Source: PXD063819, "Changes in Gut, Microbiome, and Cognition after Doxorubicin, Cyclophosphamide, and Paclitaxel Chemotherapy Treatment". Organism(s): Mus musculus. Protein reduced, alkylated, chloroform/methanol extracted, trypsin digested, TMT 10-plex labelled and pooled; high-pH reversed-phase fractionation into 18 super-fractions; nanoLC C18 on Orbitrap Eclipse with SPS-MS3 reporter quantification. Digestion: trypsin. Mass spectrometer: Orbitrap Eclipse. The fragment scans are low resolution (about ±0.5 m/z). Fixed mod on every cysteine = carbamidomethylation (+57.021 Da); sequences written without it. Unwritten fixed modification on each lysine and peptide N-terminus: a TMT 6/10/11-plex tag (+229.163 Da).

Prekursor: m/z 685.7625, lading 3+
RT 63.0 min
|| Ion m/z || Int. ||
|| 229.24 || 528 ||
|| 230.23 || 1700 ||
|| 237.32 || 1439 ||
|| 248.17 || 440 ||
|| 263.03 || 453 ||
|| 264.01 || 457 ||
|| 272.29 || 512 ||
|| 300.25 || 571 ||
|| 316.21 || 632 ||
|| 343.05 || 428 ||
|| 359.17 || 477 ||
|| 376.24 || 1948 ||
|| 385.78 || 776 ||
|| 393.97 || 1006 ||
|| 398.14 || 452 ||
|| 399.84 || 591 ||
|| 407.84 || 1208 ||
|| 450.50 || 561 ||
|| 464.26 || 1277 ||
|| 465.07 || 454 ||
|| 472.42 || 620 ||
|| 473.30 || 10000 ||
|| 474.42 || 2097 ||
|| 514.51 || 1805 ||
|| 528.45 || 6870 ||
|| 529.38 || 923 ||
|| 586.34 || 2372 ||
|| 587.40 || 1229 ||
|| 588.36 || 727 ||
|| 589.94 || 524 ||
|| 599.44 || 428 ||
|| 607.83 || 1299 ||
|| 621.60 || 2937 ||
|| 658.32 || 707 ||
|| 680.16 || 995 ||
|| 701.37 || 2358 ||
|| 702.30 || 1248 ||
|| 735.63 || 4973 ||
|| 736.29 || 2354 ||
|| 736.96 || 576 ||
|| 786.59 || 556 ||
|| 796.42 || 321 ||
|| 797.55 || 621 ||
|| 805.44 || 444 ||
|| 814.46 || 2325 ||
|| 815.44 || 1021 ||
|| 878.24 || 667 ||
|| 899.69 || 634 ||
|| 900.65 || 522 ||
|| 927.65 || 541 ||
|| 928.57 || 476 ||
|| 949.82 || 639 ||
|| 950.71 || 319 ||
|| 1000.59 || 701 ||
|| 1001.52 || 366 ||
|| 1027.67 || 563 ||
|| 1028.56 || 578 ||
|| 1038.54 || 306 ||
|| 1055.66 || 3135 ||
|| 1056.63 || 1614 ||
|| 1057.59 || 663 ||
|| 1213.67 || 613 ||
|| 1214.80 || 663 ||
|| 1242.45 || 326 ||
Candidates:
* RITTLLQWLDLPK	99%
PTMs: only the fixed ones; Mass error: -0.1 ppm; Bond coverage: 5 of 12; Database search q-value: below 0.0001
Peaks accounted for: 473.30 [y2]; 528.45 [b7²⁺]; 735.63 [b10²⁺]; 1055.66 [b7]; 621.60 [y8²⁺ or b8²⁺]; 586.34 [y3]; 701.37 [y4 or b4]; 814.46 [y5 or b5]; 474.42 [y2 M+1]; 376.24 [y1]; 1056.63 [b7 M+1]; 237.32 [y2²⁺]; 464.26 [b6²⁺]; 587.40 [y3 M+1]; 407.84 [b5²⁺ or y5²⁺]; 1000.59 [y6]; 927.65 [b6]; 359.17 [y1-NH3]; 1001.52 [y6 M+1]